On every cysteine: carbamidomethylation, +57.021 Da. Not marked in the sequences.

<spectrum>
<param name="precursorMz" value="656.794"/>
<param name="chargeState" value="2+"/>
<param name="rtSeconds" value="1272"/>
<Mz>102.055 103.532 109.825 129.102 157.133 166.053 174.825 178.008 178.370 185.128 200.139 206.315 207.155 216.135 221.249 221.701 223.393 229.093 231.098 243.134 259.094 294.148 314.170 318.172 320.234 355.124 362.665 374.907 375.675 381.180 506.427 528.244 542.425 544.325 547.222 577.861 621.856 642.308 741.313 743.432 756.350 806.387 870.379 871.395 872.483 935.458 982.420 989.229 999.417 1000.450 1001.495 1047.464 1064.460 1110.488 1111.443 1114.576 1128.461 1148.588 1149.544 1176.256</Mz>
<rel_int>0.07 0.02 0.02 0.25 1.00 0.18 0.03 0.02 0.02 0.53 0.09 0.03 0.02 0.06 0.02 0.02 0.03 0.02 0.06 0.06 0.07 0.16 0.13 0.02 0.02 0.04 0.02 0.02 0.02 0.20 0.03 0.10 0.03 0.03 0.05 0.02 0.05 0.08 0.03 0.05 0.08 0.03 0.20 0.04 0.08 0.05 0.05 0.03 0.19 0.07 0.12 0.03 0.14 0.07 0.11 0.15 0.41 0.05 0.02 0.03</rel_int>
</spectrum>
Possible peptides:
1. AIEENNNFSKM(+15.99) (medium, 70%)
2. ALEENNNFSKM(+15.99) (very low, 30%)
These differ only by I and L, which have the same mass.
Precursor neutral mass: 1311.573 Da
Annotation (best match):
102.055,Imm-E
157.133,a2
166.053,y1
185.128,b2
216.135,int(SK)
229.093,int(NN)
231.098,int(EE-CO)
243.134,int(IE)
259.094,int(EE)
294.148,y2
314.170,b3
381.180,y3
528.244,y4
870.379,y7
999.417,y8
1064.460,y9-CH4SO
1111.443,y9-NH3
1128.461,y9

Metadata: Organism(s): Homo sapiens. Peptide fragmentation: HCD.